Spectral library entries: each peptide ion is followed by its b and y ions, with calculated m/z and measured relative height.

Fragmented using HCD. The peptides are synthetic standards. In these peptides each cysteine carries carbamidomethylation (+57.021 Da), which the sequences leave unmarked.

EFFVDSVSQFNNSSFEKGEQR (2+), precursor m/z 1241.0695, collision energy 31
- 175.119,1578 [y1]
- 277.118,6313 [b2]
- 303.178,4736 [y2]
- 424.187,6841 [b3]
- 432.220,1053 [y3]
- 489.242,10000 [y4]
- 523.255,1578 [b4]
- 617.337,5791 [y5]
- 638.282,1053 [b5]
- 725.314,2632 [b6]
- 746.379,3684 [y6]
- 824.383,1578 [b7]
- 829.382,3157 [y14^2]
- 878.916,1053 [y15^2]
- 893.448,2632 [y7]
- 922.432,8945 [y16^2]
- 979.946,2632 [y17^2]
- 980.480,5791 [y8]
- 1029.480,2632 [y18^2]
- 1067.512,4211 [y9]
- 1103.014,3157 [y19^2]
- 1181.555,3157 [y10]
- 1186.542,526 [b10]
- 1295.597,5791 [y11]
- 1442.666,5264 [y12]
- 1570.724,1578 [y13]
- 1657.756,4211 [y14]

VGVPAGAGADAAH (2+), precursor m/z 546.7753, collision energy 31
- 156.077,900 [y1]
- 157.097,400 [b2]
- 227.114,200 [y2]
- 256.166,400 [b3]
- 298.151,300 [y3]
- 413.178,200 [y4]
- 419.196,10000 [y10^2]
- 468.730,300 [y11^2]
- 484.215,100 [y5]
- 541.237,800 [y6]
- 612.274,300 [y7]
- 669.295,1700 [y8]
- 740.332,1000 [y9]
- 837.385,2000 [y10]

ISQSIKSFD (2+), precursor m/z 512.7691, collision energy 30
- 134.045,2800 [y1]
- 201.123,5200 [b2]
- 281.113,900 [y2]
- 329.182,700 [b3]
- 368.145,400 [y3]
- 412.711,1300 [y7^2]
- 416.214,900 [b4]
- 456.227,1200 [y8^2]
- 496.240,5200 [y4]
- 609.324,2800 [y5]
- 696.356,8999 [y6]
- 744.425,1000 [b7]
- 824.415,3701 [y7]
- 891.493,400 [b8]
- 911.447,10000 [y8]

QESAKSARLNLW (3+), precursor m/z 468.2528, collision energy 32
- 205.097,10000 [y1]
- 258.108,1250 [b2]
- 318.181,1500 [y2]
- 345.140,500 [b3]
- 486.267,750 [b9^2]
- 494.290,500 [y8^2]
- 529.809,500 [y9^2]
- 543.289,4751 [b10^2]
- 573.325,750 [y10^2]
- 599.831,1500 [b11^2]
- 637.846,500 [y11^2]
- 701.409,500 [y5]
- 772.446,1000 [y6]
- 859.478,3750 [y7]
- 971.527,250 [b9]
- 987.573,500 [y8]
- 1085.570,500 [b10]